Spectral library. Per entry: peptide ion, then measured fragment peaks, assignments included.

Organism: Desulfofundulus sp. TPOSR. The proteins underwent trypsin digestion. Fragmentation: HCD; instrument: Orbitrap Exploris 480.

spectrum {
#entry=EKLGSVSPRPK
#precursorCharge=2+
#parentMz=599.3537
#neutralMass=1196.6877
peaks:
954.541 | 3 [b_9];
940.563 | 100 [y_9];
936.542 | 1;
924.513 | 1;
923.543 | 4 [y_9-NH3];
922.550 | 3 [y_9-H2O];
843.503 | 1;
827.478 | 99 [y_8];
812.469 | 5;
810.452 | 3 [y_8-NH3];
809.467 | 3 [y_8-H2O];
770.455 | 21 [y_7];
701.385 | 2 [b_7];
699.382 | 4;
697.401 | 2;
683.424 | 21 [y_6];
614.356 | 2 [b_6];
596.345 | 4 [b_6-H2O];
593.359 | 1;
590.349 | 73 [p-H2O^2+];
584.354 | 36 [y_5];
581.346 | 7;
578.330 | 3;
568.347 | 3;
535.810 | 2;
534.832 | 17 [y_10^2+];
527.295 | 1;
526.801 | 2;
526.309 | 4;
515.287 | 2 [b_5];
497.327 | 14 [y_4];
479.266 | 3;
470.784 | 11 [y_9^2+];
469.277 | 1;
461.780 | 2 [y_9-H2O^2+];
456.261 | 1;
428.253 | 4 [b_4];
414.242 | 3 [y_8^2+];
410.243 | 3 [b_4-H2O];
400.270 | 1 [y_3];
396.226 | 1;
371.231 | 32 [b_3];
369.226 | 2;
353.221 | 13 [b_3-H2O];
339.207 | 1;
335.209 | 7;
327.207 | 2;
325.229 | 1;
315.170 | 1;
297.158 | 2;
270.182 | 5;
258.146 | 12 [b_2];
244.167 | 4 [y_2];
242.189 | 1 [KL internal];
240.135 | 65 [b_2-H2O];
240.107 | 1;
222.125 | 8;
197.168 | 1;
139.088 | 1;
129.103 | 49 [y_1-H2O];
104.623 | 1;
104.614 | 1;
104.511 | 3;
104.502 | 1
}
Confidence: secure, 99%

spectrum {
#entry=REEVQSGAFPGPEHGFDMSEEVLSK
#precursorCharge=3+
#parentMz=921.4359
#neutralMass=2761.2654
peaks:
2659.782 | 10;
1384.662 | 29 [b_13];
1382.659 | 15;
1310.625 | 15;
1265.079 | 22 [b_23^2+];
1241.585 | 29 [y_11];
1209.559 | 13;
1208.534 | 50 [b_22^2+];
1160.484 | 14;
1159.003 | 84 [b_21^2+];
1158.570 | 17 [b_11];
1094.975 | 21;
1094.489 | 14 [b_20^2+];
1006.506 | 16;
1004.482 | 100 [b_9];
986.442 | 12 [b_18^2+];
976.487 | 21 [a_9];
953.976 | 13;
916.087 | 41;
915.769 | 60 [p-NH3^3+];
915.434 | 22 [p-H2O^3+];
880.922 | 18;
879.906 | 86 [y_16^2+];
857.414 | 45 [b_8];
822.396 | 14;
821.395 | 12;
789.869 | 14 [b_15^2+];
786.377 | 10 [b_7];
761.363 | 30 [b_14^2+];
689.818 | 27 [y_12^2+];
451.462 | 9;
446.300 | 14 [y_4];
347.233 | 22 [y_3];
312.121 | 12;
305.133 | 8;
261.250 | 9;
259.097 | 11;
234.146 | 38 [y_2];
226.574 | 8;
216.136 | 9 [y_2-H2O];
185.167 | 10;
147.114 | 18 [y_1];
130.088 | 15 [y_1-NH3];
129.103 | 25 [y_1-H2O];
120.082 | 26 [imm F];
117.532 | 9;
110.073 | 22 [imm H];
102.422 | 16;
102.385 | 20;
102.056 | 9 [imm E]
}
Confidence: secure, 99%

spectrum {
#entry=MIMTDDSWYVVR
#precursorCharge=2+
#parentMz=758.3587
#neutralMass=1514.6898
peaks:
1384.681 | 4 [y_11];
1271.580 | 75 [y_10];
1253.578 | 8 [y_10-H2O];
1140.537 | 56 [y_9];
1123.514 | 3 [y_9-NH3];
1039.493 | 29 [y_8];
924.465 | 19 [y_7];
833.460 | 3;
809.434 | 22 [y_6];
787.046 | 3;
722.399 | 10 [y_5];
627.779 | 4 [y_10-NH3^2+];
536.325 | 11 [y_4];
515.287 | 3;
463.149 | 3 [MTDD internal];
376.173 | 3 [b_3];
373.257 | 6 [y_3];
274.190 | 5 [y_2];
245.133 | 41 [b_2];
233.097 | 7 [MT internal];
229.157 | 2;
217.138 | 100 [a_2];
205.102 | 5 [MT-CO internal];
175.121 | 9 [y_1];
172.116 | 19;
164.690 | 2;
160.081 | 5;
136.076 | 4 [imm Y];
129.103 | 4;
122.882 | 2;
120.082 | 3;
104.054 | 18 [imm M]
}
Confidence: secure, 99%